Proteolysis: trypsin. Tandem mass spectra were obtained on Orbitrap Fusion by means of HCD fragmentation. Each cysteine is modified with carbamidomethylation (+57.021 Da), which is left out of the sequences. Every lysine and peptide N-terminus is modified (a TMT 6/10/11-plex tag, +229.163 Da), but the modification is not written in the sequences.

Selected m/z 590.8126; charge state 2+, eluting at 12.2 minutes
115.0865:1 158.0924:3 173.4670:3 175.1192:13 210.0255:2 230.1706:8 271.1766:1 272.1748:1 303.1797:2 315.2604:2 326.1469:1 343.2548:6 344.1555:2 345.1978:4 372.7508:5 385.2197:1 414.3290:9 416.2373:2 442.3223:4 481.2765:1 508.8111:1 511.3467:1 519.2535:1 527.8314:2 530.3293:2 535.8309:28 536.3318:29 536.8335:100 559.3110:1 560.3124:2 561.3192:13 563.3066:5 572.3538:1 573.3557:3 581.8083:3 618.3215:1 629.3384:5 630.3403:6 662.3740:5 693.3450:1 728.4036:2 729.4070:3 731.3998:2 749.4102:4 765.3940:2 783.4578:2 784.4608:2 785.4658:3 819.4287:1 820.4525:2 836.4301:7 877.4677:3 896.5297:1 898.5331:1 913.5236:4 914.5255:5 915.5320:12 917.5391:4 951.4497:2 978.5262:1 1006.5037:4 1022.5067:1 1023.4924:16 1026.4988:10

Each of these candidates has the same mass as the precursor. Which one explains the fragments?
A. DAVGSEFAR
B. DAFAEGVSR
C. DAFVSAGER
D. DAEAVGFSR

Answer: C (DAFVSAGER). Count the b and y ions that match: 6 for A, 8 for B, 13 for C and 6 for D.

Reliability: confident, 99%
Ions assigned:
175.1192 y1
519.2535 y5
618.3215 y6
765.3940 y7
836.4301 y8
345.1978 b1
416.2373 b2
563.3066 b3
662.3740 b4
749.4102 b5
820.4525 b6
877.4677 b7
1006.5037 b8
158.0924 y1-NH3
344.1555 y3-NH3
731.3998 b5-H2O
581.8083 parent-H2O++
230.1706 whole tag